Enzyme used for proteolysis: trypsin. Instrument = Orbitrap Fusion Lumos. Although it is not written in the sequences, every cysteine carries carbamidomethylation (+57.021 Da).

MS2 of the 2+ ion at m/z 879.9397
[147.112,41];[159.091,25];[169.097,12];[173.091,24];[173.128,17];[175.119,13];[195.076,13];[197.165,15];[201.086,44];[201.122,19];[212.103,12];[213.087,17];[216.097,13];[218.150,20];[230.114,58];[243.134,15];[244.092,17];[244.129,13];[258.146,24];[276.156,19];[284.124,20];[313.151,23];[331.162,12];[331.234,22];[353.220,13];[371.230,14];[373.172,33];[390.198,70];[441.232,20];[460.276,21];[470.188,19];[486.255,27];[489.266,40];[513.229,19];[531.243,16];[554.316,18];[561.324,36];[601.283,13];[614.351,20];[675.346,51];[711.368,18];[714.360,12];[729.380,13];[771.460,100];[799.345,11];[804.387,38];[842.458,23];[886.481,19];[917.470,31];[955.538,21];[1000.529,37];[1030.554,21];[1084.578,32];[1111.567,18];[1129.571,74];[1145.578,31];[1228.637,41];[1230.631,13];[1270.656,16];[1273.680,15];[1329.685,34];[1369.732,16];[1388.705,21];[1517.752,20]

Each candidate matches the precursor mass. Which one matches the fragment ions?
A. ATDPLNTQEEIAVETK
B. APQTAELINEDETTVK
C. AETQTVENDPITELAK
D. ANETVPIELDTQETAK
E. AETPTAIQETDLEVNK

Option C, AETQTVENDPITELAK.

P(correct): 0.99
Fragment assignments: 147.112 [y1], 173.091 [a2], 201.086 [b2], 201.122 [y2-NH3], 218.150 [y2], 284.124 [b3-H2O], 313.151 [TQT-H2O internal], 331.162 [TQT internal], 331.234 [y3], 441.232 [PITE internal], 460.276 [y4], 513.229 [b5-H2O], 531.243 [b5], 554.316 [PITEL internal], 561.324 [y5], 729.380 [y13^2], 771.460 [y7], 886.481 [y8], 1000.529 [y9], 1111.567 [y10-H2O], 1129.571 [y10], 1228.637 [y11], 1329.685 [y12]